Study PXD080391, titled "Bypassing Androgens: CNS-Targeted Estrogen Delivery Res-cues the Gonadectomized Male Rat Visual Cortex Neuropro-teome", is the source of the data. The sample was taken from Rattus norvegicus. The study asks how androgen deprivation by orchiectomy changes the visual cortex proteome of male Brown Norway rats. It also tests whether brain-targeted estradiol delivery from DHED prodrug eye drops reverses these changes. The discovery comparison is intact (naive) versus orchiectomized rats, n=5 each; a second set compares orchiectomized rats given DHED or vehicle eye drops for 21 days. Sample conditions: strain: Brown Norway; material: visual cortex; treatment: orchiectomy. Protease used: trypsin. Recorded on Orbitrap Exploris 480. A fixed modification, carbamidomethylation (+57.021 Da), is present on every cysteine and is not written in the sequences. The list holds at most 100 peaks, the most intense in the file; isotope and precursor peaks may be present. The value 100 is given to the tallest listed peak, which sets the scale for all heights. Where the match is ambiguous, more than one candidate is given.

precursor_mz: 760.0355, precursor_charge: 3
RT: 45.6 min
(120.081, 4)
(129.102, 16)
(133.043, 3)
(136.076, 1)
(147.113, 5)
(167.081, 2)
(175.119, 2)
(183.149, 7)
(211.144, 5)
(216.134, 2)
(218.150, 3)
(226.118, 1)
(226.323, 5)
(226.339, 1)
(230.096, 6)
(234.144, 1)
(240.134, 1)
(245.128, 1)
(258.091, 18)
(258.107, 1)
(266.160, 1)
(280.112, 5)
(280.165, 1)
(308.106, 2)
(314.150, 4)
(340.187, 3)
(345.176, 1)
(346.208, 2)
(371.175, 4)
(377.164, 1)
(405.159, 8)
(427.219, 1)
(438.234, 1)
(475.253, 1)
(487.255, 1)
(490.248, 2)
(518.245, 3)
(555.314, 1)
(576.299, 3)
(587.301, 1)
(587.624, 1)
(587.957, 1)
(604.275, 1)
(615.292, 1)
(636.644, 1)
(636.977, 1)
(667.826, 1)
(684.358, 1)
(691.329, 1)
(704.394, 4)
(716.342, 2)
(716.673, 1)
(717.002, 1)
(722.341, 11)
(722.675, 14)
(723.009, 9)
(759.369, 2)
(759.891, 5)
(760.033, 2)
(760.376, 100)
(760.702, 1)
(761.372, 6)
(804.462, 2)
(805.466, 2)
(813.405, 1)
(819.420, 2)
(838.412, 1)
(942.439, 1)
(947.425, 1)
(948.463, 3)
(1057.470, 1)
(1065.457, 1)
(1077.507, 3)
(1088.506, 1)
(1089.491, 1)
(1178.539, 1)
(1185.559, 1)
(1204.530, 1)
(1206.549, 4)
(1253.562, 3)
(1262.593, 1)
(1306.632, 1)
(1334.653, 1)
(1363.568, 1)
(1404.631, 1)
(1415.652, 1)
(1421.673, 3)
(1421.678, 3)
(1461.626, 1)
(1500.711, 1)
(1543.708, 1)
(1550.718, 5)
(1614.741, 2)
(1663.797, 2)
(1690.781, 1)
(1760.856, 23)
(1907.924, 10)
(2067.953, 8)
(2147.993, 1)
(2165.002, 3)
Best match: IPCFPIESKEEEDKTEQAK 0.99
Chemical formula: C98H156N24O36S; Precursor mass error: +0.5 ppm; Intensity explained: 56%; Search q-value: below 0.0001; From protein: Microtubule-associated protein 2 (Map2, P15146); Location: 759-777; Organism: Rattus norvegicus; Stretches of unproven order: none
Peak identities: 1760.856 (y15), 258.091 (internal PC), 129.102 (y1-H2O), 722.675 (y18^3 iso1), 722.341 (y18^3), 1907.924 (y16), 723.009 (y18^3 iso2), 405.159 (internal PCF), 2067.953 (y17), 183.149 (a2), 230.096 (internal PC-CO), 280.112 (internal CF-CO), 211.144 (b2), 147.113 (y1), 1550.718 (y13), 1206.549 (y10), 371.175 (b3), 120.081 (F immonium), 704.394 (y6), 1077.507 (y9), 2165.002 (y18), 218.150 (y2), 576.299 (y5), 1421.673 (y12), 948.463 (y8), 133.043 (C(cam) immonium), 518.245 (b4), 340.187 (internal PIE), 819.420 (y7), 1663.797 (y14), 308.106 (internal CF), 490.248 (a4), 216.134 (internal SK), 346.208 (y3), 760.033 (prec^3), 555.314 (internal PIESK), 1334.653 (y11), 475.253 (y4), 615.292 (b5), 427.219 (internal PIES), 487.255 (internal FPIE), 245.128 (internal FP), 667.826 (y11^2), 684.358 (internal PIESKE), 587.301 (a5), 636.977 (y16^3 iso1), 2147.993 (y18-NH3), 636.644 (y16^3), 258.107 (internal EQ), 345.176 (internal ESK)